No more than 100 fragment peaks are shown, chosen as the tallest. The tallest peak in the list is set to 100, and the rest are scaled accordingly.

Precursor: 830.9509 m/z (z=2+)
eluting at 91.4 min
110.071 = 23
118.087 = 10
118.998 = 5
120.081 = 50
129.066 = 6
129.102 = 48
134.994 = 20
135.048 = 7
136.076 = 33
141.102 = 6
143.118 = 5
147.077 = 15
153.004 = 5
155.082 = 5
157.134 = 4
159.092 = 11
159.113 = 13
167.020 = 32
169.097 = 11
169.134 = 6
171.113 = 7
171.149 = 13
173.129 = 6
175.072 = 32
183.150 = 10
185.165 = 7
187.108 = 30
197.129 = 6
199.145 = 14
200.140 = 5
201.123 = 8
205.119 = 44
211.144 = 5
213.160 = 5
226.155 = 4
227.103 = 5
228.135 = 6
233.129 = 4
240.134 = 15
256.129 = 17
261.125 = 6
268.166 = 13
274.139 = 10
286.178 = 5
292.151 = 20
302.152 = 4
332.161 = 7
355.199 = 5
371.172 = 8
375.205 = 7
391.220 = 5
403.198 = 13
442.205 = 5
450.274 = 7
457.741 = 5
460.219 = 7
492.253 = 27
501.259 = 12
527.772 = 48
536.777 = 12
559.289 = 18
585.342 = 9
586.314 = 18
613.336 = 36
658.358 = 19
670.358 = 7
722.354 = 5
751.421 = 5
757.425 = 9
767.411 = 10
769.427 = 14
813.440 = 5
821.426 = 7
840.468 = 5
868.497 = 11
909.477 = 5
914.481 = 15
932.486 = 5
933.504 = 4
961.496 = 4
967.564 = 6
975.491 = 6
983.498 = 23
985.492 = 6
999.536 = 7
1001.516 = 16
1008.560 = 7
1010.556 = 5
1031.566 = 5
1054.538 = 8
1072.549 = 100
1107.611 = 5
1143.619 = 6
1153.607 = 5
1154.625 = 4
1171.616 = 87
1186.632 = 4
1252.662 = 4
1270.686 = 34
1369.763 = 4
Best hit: YPAAPLPGFSAVVVSSV (0.95)
Monoisotopic mass: 1659.8872 Da
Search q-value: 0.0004
Source protein: Galactokinase (GALK1, P51570)
Organism: Homo sapiens
Measured neutral mass: 1659.887 Da
Stretches of unproven order: Y1-P2, P5-L6, P7-G8
Ions assigned: 118.087 (y1+); 205.119 (y2+); 292.151 (y3+); 391.220 (y4+); 261.125 (b2+); 332.161 (b3+); 403.198 (b4+); 613.336 (b6+); 767.411 (b8+); 914.481 (b9+); 1001.516 (b10+); 1072.549 (b11+); 1171.616 (b12+); 1270.686 (b13+); 1369.763 (b14+); 187.108 (y2-H2O+); 274.139 (y3-H2O+); 933.504 (y10-H2O+); 983.498 (b10-H2O+); 1054.538 (b11-H2O+); 1153.607 (b12-H2O+); 233.129 (a2+); 375.205 (a4+); 585.342 (a6+); 1143.619 (a12+); 141.102 (internal-PA-CO); 143.118 (internal-AV-CO); 147.077 (internal-SS-CO); 155.082 (internal-PG); 169.097 (internal-PA); 171.113 (internal-AV); 171.149 (internal-VV-CO); 175.072 (internal-SS); 183.150 (internal-PL-CO); 199.145 (internal-VV); 211.144 (internal-PL); 240.134 (internal-PAA); 268.166 (internal-LPG); 286.178 (internal-VVS); 302.152 (internal-PGF); 450.274 (internal-PAAPL); 460.219 (internal-PGFSA); 559.289 (internal-PGFSAV); 120.081 (imm. F); 136.076 (imm. Y)

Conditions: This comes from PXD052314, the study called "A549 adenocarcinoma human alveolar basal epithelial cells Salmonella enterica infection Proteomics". Species in the dataset: Escherichia coli and Homo sapiens. Sample details: strain: A549; material: cells. Protease treatment was omitted before the peptides were measured. Fragmentation was carried out by HCD, with Orbitrap Exploris 480 as the instrument.